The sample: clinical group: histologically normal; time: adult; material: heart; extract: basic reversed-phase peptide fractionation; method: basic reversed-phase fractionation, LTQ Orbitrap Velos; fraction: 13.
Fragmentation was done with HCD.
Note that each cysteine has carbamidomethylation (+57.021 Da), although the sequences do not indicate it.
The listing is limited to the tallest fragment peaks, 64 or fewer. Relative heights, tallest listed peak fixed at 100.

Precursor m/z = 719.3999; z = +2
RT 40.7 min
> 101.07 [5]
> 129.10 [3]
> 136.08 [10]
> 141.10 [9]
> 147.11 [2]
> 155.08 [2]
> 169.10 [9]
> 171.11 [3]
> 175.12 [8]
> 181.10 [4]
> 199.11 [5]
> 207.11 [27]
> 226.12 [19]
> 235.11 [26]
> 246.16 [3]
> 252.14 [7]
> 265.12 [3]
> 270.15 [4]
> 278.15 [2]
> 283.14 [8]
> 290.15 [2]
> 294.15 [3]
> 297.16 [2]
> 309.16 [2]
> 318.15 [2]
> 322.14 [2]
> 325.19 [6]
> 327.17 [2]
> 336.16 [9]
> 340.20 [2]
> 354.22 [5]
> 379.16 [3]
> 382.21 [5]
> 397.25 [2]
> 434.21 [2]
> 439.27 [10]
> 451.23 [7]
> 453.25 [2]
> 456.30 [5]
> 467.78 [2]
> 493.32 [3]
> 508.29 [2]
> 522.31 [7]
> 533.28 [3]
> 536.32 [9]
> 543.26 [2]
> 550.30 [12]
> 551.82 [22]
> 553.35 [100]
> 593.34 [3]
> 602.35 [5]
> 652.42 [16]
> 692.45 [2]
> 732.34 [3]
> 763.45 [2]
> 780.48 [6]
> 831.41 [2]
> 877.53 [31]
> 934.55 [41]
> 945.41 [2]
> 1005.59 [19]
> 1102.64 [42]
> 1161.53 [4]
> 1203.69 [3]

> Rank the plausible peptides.
AYTPAGPQVPPLAR (confidence 0.99)

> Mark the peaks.
553.35 -> y5; 1102.64 -> y11; 934.55 -> y9; 877.53 -> y8; 207.11 -> a2; 235.11 -> b2; 551.82 -> y11++; 1005.59 -> y10; 226.12 -> int(PQ); 652.42 -> y6; 550.30 -> int(PAGPQV); 136.08 -> imm(Y); 439.27 -> y8++; 141.10 -> int(PA-CO); 336.16 -> b3; 169.10 -> int(PA); 536.32 -> y5-NH3; 283.14 -> int(GPQ); 175.12 -> y1; 451.23 -> int(PAGPQ); 252.14 -> int(TPA-H2O); 780.48 -> y7; 325.19 -> int(PQV); 382.21 -> int(GPQV); 456.30 -> y4; 101.07 -> imm(Q); 602.35 -> y12++; 199.11 -> int(TP); 270.15 -> int(TPA); 181.10 -> int(TP-H2O); 171.11 -> int(TP-CO); 1203.69 -> y12; 246.16 -> y2; 265.12 -> int(YT); 593.34 -> y12-H2O++; 327.17 -> int(TPAG); 467.78 -> y9++; 763.45 -> y7-NH3; 543.26 -> b6-H2O; 155.08 -> int(GP); 318.15 -> b3-H2O